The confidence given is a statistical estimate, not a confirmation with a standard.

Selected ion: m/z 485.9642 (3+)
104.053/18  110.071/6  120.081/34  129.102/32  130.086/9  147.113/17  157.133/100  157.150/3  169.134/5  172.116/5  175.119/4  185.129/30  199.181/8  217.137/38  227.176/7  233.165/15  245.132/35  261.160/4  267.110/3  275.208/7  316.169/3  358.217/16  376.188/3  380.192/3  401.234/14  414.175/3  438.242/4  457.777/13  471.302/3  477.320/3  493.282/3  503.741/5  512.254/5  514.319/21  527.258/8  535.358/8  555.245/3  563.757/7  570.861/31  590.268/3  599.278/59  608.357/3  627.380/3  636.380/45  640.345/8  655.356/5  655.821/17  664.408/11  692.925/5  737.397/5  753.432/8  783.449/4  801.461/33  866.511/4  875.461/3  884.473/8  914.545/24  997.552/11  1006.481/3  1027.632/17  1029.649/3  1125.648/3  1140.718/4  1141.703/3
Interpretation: ALMLLLHEFLKK (0.95) / ALMILLHEFLKK (0.05)
These differ only by I and L, which have the same mass.
Error: +1.7 ppm
Explained intensity: 77%
Backbone bonds with an ion: 10 of 11
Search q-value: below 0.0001
Ion assignments for the first candidate: a2 (157.133) | y10++ (636.380) | int. LM-CO (217.137) | int. LM (245.132) | Imm-F (120.081) | y6 (801.461) | y1-H2O (129.102) | y9++ (570.861) | b2 (185.129) | y7 (914.545) | y8++ (514.319) | Imm-M (104.053) | y1 (147.113) | y8 (1027.632) | int. LML (358.217) | int. FL-CO (233.165) | y6++ (401.234) | y7++ (457.777) | y5 (664.408) | y1-NH3 (130.086) | y4 (535.358) | int. LL-CO (199.181) | int. LHEF (527.258) | y2 (275.208) | int. LL (227.176) | Imm-H (110.071) | y11++ (692.925) | int. FL (261.160) | y9 (1140.718) | y6-H2O (783.449) | int. HEF (414.175) | int. HE (267.110) | int. LHE (380.192) | b3 (316.169) | int. LMLL (471.302) | int. LLLH (477.320) | y10-H2O++ (627.380)

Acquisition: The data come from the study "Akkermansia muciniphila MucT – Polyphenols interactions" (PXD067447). Sampled organism(s): Akkermansia muciniphila ATCC BAA-835. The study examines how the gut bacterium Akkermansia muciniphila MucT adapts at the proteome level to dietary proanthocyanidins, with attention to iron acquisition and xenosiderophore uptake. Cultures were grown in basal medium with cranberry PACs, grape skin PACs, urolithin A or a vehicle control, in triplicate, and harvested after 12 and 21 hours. Conditions of this sample: strain: MucT (ATCC BAA-835); material: cells; medium: basal medium; treatment: vehicle control; time: 12 h. The enzyme used for digestion was trypsin. MS2 spectra: HCD, acquired on Orbitrap Exploris 480.